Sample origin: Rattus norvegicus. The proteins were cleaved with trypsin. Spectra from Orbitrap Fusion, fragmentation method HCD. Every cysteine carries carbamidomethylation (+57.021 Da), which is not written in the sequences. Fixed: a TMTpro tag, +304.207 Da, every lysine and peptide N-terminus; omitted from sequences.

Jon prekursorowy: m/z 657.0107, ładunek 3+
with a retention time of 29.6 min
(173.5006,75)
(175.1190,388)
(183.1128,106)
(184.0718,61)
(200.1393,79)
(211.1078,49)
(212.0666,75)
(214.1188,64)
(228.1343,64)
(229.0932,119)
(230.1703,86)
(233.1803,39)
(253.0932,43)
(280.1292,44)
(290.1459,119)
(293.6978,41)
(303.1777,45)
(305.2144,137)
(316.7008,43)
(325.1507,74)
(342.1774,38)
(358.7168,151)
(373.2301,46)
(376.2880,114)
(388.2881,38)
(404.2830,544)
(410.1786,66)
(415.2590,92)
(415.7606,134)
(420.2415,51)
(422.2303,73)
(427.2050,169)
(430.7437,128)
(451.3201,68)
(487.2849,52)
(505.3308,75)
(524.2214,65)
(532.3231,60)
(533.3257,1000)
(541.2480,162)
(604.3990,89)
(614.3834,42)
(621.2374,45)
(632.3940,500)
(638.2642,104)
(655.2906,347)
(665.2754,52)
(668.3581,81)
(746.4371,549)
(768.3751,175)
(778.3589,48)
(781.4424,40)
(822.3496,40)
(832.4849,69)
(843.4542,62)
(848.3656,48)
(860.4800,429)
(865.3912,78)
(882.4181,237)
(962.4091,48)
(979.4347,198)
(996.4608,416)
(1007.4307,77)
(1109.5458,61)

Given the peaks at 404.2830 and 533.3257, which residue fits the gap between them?
Between the peaks lies a gap of 129.0427, matching glutamate (E), for which the residue mass is 129.0426.

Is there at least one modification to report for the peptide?
No reportable modification.

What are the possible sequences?
* VEVNNLNNLNNHDR 0.99

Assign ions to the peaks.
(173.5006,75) ?
(175.1190,388) y1
(183.1128,106) ?
(184.0718,61) ?
(200.1393,79) int. NL-CO
(211.1078,49) ?
(212.0666,75) ?
(214.1188,64) int. VN
(228.1343,64) int. NL
(229.0932,119) int. NN
(230.1703,86) ?
(233.1803,39) ?
(253.0932,43) int. HD
(280.1292,44) ?
(290.1459,119) y2
(293.6978,41) ?
(303.1777,45) ?
(305.2144,137) intact tag
(316.7008,43) ?
(325.1507,74) ?
(342.1774,38) int. NNL
(358.7168,151) ?
(373.2301,46) ?
(376.2880,114) a1
(388.2881,38) ?
(404.2830,544) b1
(410.1786,66) y3-NH3
(415.2590,92) ?
(415.7606,134) ?
(420.2415,51) ?
(422.2303,73) ?
(427.2050,169) y3
(430.7437,128) ?
(451.3201,68) ?
(487.2849,52) ?
(505.3308,75) a2
(524.2214,65) y4-NH3
(532.3231,60) ?
(533.3257,1000) b2
(541.2480,162) y4
(604.3990,89) a3
(614.3834,42) b3-H2O
(621.2374,45) ?
(632.3940,500) b3
(638.2642,104) y5-NH3
(655.2906,347) y5
(665.2754,52) ?
(668.3581,81) ?
(746.4371,549) b4
(768.3751,175) y6
(778.3589,48) ?
(781.4424,40) ?
(822.3496,40) ?
(832.4849,69) a5
(843.4542,62) b5-NH3
(848.3656,48) ?
(860.4800,429) b5
(865.3912,78) y7-NH3
(882.4181,237) y7
(962.4091,48) ?
(979.4347,198) y8-NH3
(996.4608,416) y8
(1007.4307,77) ?
(1109.5458,61) y9

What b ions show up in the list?
b1, b2, b3, b4 and b5.

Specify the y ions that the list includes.
y1, y2, y3, y4, y5, y6, y7, y8 and y9.

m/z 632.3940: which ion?
Ion: b3. m/z: 632.3940. Corresponds to the first 3 residues (VEV), charge 1+.